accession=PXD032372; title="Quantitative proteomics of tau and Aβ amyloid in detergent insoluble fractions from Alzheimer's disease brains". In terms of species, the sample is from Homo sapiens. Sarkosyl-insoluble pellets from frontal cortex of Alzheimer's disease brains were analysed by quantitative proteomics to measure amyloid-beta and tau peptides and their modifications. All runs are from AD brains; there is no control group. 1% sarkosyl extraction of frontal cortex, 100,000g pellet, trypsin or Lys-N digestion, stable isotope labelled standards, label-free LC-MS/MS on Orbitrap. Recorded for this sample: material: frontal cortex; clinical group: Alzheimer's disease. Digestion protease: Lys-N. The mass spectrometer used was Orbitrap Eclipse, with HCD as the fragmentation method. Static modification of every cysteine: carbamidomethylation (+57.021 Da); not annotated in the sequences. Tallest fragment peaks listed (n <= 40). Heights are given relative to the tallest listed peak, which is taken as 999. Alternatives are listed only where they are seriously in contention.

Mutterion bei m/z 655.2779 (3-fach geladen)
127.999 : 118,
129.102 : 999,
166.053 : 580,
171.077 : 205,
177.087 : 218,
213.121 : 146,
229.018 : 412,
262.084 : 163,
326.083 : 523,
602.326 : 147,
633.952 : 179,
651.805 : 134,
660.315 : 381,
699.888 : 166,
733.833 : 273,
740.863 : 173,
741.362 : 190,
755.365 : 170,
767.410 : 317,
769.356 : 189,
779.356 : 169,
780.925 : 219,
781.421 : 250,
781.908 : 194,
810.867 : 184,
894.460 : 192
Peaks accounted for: y_1+ = 166.053; b_4-NH3++ = 213.121; y_2-CH4SO+ = 262.084; y_2+ = 326.083; b_11-NH3++ = 651.805; b_11++ = 660.315; b_12++ = 733.833; b_13++ = 769.356; b_14-H2O++ = 810.867
Match: KLAEQAERYDDM(ox)ATCM(ox)
Confidence: high, 90%
Lower-ranked matches: none found
Chemical formula: C78H126N22O31S3; Calculated monoisotopic mass: 1962.8121 Da; Cleavages seen: 5 of 15; From protein: 14-3-3 protein theta (YWHAQ, P27348); Location: 11-26; Organism: Homo sapiens; Observed mass: 1962.812 Da; Stretches of unproven order: K1-D11